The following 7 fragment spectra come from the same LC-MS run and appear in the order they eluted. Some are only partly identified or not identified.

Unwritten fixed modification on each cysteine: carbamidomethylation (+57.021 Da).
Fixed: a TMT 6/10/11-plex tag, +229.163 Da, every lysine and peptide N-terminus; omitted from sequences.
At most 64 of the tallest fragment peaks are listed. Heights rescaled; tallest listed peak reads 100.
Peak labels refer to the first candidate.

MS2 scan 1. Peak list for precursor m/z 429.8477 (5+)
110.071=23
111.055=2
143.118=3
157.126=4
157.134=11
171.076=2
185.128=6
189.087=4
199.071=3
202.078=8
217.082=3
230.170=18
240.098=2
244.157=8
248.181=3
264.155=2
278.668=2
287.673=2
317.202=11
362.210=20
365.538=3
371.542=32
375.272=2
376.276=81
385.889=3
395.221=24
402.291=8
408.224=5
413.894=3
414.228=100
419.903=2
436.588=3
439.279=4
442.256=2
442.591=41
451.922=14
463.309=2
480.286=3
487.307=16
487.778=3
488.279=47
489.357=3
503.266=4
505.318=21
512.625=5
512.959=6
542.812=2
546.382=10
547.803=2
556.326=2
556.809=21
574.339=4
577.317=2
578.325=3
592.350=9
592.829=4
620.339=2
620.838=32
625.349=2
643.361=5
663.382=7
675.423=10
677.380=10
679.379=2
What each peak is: y(1) (376.28) | y(2) (505.32) | y(3) (592.35) | y(4) (679.38) | b(1) (317.20) | b(3) (503.27) | b(5)++ (488.28) | b(6)++ (556.81) | b(6)+++ (371.54) | b(7)+++ (395.22) | b(8)++ (620.84) | b(8)+++ (414.23) | b(9)++ (677.38) | b(9)+++ (451.92) | y(2)-H2O (487.31) | y(2)-H2O++ (244.16) | y(3)-H2O (574.34) | y(3)-H2O++ (287.67) | b(6)-H2O++ (547.80) | int SE-CO (189.09) | int SE-H2O (199.07) | int SE (217.08) | immonium H (110.07) | tag ion (230.17)
ID: SADKDHAGIISSEK (confidence 98%)
Error: -1.1 ppm
Stretches of unproven order: A2-D3, K4-D5

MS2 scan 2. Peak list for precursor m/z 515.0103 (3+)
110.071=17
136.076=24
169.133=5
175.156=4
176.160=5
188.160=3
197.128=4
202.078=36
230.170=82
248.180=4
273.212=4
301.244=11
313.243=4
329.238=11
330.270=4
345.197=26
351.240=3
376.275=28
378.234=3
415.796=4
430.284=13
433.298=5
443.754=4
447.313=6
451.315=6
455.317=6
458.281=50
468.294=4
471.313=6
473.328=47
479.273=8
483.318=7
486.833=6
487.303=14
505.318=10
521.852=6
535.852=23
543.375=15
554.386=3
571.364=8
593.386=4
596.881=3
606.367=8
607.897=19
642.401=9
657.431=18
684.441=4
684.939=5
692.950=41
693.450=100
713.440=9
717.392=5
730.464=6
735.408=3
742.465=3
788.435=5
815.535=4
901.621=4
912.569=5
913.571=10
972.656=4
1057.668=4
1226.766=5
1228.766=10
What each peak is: y(1) (376.28) | y(2) (473.33) | y(3)++ (415.80) | y(4) (901.62) | y(4)++ (451.32) | y(6)++ (543.38) | b(2) (458.28) | b(4) (642.40) | b(5) (713.44) | b(6)++ (535.85) | y(2)-H2O (455.32) | a(2) (430.28) | tag ion (230.17)
ID: EVAIAKPK (confidence 30%); else EVIAAPKK (confidence 5%)

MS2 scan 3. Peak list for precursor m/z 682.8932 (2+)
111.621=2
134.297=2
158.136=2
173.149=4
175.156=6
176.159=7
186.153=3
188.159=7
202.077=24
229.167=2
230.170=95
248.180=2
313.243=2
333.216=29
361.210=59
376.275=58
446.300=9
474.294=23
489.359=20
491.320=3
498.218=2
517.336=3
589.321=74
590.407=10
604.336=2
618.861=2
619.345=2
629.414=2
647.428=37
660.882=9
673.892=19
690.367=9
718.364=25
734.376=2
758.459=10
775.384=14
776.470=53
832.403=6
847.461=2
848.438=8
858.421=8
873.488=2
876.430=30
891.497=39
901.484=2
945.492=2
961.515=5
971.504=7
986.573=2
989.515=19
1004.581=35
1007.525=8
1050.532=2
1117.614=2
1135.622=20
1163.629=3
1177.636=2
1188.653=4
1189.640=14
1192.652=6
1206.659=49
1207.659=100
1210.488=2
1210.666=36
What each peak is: y(1) (376.28) | y(2) (489.36) | y(3) (590.41) | y(4) (647.43) | y(5) (776.47) | y(6) (891.50) | y(7) (1004.58) | b(1) (361.21) | b(2) (474.29) | b(3) (589.32) | b(4) (718.36) | b(5) (775.38) | b(6) (876.43) | b(7) (989.52) | y(4)-H2O (629.41) | y(5)-H2O (758.46) | y(6)-H2O (873.49) | y(7)-H2O (986.57) | b(6)-H2O (858.42) | b(7)-H2O (971.50) | a(1) (333.22) | a(2) (446.30) | a(4) (690.37) | a(6) (848.44) | precursor-H2O++ (673.89) | tag ion (230.17)
ID: MIDEGTIK (confidence 98%)
Error: -5.0 ppm
Stretches of unproven order: none

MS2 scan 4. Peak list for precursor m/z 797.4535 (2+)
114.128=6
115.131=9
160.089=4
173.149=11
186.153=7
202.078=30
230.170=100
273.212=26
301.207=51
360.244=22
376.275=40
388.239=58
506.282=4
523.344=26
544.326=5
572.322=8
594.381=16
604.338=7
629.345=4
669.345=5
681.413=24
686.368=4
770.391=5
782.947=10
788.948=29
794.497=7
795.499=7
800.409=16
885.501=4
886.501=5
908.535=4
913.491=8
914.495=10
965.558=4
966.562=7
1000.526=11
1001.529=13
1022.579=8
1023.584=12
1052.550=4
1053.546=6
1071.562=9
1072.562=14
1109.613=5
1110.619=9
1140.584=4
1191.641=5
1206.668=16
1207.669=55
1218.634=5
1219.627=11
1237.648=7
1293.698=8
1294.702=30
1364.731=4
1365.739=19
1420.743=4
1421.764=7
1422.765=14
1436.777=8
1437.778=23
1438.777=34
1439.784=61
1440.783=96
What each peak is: none made
ID: no peptide assigned

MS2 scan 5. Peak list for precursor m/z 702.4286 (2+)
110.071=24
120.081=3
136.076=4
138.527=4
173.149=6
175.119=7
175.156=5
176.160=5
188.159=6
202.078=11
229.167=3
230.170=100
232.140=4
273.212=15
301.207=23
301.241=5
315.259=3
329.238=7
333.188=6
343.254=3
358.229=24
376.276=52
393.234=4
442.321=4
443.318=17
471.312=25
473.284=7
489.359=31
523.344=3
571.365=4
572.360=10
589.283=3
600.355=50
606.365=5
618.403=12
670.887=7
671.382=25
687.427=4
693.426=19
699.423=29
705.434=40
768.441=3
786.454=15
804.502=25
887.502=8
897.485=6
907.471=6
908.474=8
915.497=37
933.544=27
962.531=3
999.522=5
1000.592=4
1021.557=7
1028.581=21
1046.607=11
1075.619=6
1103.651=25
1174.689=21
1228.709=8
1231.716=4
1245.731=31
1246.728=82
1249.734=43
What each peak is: y(1) (376.28) | y(2) (489.36) | y(3) (618.40) | y(4) (705.43) | y(5) (804.50) | y(6) (933.54) | y(8) (1103.65) | b(1) (301.21) | b(2) (358.23) | b(3) (471.31) | b(4) (600.36) | b(5) (699.42) | b(6) (786.45) | b(7) (915.50) | b(8) (1028.58) | y(4)-H2O (687.43) | b(6)-H2O (768.44) | b(7)-H2O (897.49) | a(1) (273.21) | a(3) (443.32) | a(4) (572.36) | a(7) (887.50) | a(8) (1000.59) | precursor-H2O++ (693.43) | tag ion (230.17)
ID: AGIEVSEIK (confidence 99%)
Error: -0.8 ppm
Stretches of unproven order: none

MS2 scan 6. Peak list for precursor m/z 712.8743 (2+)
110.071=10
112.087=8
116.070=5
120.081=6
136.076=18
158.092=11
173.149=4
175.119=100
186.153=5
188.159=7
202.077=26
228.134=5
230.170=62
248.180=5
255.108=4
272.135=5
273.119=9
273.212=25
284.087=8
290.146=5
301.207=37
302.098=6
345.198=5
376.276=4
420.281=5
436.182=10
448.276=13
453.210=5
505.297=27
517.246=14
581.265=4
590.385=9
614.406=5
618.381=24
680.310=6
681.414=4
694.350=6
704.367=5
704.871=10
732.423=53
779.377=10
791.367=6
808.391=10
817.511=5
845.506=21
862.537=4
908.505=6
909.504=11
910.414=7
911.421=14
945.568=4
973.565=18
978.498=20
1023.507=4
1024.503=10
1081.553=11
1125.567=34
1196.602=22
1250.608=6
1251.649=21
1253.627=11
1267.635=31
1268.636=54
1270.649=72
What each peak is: y(1) (175.12) | y(7) (908.51) | b(1) (345.20) | b(3) (517.25) | b(4) (680.31) | b(5) (779.38) | b(6) (910.41) | b(7) (1023.51) | y(1)-NH3 (158.09) | y(2)-NH3 (272.14) | precursor-NH3++ (704.37) | immonium R-NH3 (112.09) | immonium Y (136.08) | tag ion (230.17)
ID: DGDYVMLLNR (confidence 55%); else DGDYVMLINR (confidence 35%)
These differ only by I and L, which have the same mass.

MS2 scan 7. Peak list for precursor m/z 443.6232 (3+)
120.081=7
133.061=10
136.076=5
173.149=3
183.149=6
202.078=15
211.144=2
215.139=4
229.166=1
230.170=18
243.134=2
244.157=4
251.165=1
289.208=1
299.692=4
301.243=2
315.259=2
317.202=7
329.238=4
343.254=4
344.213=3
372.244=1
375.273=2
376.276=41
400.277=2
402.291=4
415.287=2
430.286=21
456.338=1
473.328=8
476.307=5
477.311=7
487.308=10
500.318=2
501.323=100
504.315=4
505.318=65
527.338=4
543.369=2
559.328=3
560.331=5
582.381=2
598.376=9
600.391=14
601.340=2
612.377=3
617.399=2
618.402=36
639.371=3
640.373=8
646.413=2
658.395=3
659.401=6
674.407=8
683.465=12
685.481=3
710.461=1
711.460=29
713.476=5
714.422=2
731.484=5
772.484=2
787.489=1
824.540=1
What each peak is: y(1) (376.28) | y(2) (505.32) | y(3) (618.40) | y(4) (731.48) | b(1) (317.20) | b(2) (430.29) | b(3) (501.32) | b(4) (598.38) | b(5) (711.46) | b(6) (824.54) | y(2)-H2O (487.31) | y(2)-H2O++ (244.16) | y(3)-H2O (600.39) | y(4)-H2O (713.48) | a(1) (289.21) | a(2) (402.29) | a(3) (473.33) | a(5) (683.47) | int PL-CO (183.15) | int PL (211.14) | int LE-CO (215.14) | int LE (243.13) | tag ion (230.17)
ID: SLAPLLEK (confidence 98%)
Error: -0.2 ppm
Stretches of unproven order: none

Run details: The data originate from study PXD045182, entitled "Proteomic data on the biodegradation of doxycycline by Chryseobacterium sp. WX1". Derived from Chryseobacterium sp. P567. Experimental condition: strain: WX1; material: cells; time: 24 h; medium: doxycycline degradation medium. Proteins were subjected to digestion with trypsin. The instrument was Orbitrap Exploris 480, and the fragmentation method was HCD.